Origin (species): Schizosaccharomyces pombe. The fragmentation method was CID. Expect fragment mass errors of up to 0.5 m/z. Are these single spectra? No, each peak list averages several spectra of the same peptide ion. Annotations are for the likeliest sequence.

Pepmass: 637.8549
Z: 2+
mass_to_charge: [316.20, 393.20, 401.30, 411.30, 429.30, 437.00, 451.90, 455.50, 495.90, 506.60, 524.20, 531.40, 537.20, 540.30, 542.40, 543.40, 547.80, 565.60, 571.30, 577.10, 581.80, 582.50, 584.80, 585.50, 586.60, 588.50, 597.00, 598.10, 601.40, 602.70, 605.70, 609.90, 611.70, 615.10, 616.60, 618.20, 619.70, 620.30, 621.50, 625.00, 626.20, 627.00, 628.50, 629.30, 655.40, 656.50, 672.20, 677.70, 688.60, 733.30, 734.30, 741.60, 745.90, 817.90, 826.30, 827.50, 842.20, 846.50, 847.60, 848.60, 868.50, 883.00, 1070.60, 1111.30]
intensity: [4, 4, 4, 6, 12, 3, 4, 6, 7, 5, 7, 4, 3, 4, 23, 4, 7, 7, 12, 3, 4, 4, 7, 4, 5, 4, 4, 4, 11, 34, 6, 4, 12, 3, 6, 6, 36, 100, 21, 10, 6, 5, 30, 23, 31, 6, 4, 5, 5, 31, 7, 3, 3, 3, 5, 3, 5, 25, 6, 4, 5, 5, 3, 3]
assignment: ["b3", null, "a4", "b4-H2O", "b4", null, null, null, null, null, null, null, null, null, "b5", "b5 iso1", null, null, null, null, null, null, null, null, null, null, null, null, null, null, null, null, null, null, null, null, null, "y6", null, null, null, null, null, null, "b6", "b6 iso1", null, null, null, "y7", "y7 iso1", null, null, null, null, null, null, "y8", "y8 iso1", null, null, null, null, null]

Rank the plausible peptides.
ISDILIPASAM(ox)K [99%]

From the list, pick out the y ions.
y6, y7 and y8.

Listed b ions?
b3, b4, b5 and b6.